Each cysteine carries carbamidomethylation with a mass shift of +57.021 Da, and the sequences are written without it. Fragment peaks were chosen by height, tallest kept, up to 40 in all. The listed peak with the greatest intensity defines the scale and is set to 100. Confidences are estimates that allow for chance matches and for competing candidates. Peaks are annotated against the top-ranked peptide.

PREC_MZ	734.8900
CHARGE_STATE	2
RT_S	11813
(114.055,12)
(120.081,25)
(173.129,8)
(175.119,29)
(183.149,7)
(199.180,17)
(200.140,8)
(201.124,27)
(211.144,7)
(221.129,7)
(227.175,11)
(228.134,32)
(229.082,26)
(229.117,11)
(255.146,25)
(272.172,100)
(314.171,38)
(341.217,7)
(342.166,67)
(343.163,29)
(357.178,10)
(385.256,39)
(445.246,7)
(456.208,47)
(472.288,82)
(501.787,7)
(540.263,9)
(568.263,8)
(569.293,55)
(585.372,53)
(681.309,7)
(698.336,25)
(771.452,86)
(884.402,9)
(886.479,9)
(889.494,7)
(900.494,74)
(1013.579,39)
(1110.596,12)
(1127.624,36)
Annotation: 175.119: y1 +R; 272.172: y2 +P; 385.256: y3 +L; 472.288: y4 +S; 585.372: y5 +I; 771.452: y6 +W; 900.494: y7 +E; 1013.579: y8 +L; 1127.624: y9 +N; 114.055: b1 +(ac)-A; 229.082: b2 +D; 342.166: b3 +L; 456.208: b4 +N; 569.293: b5 +L; 698.336: b6 +E; 255.146: y2-17; 1110.596: y9-17; 681.309: b6-17; 314.171: a3; 173.129: internal IS-28; 183.149: internal LP-28; 200.140: internal LN-28; 201.124: internal IS; 211.144: internal LP; 228.134: internal LN; 229.117: internal DL; 341.217: internal LNL; 343.163: internal DLN; 357.178: internal NLE
First choice: (ac)-ADLNLEWISLPR - 0.99
PTMs: acetylation on the N-terminus
Molecular formula: C67H105N17O20
Theoretical neutral mass: 1467.7722 Da
Precursor error: -4.6 ppm
Matched intensity: 90%
Backbone bonds with an ion: 11 of 11
Taxon: Homo sapiens
Residues whose order the peaks leave open: none

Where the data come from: The biological material was derived from Homo sapiens. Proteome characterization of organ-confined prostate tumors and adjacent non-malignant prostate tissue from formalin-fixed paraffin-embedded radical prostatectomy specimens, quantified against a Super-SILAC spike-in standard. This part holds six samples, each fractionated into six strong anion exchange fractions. The sample: material: prostate tissue, FFPE radical prostatectomy; method: Super-SILAC spike-in standard, Q Exactive; extract: whole cell protein extract, FASP digest, SAX fractionation. Precursors were fragmented using HCD.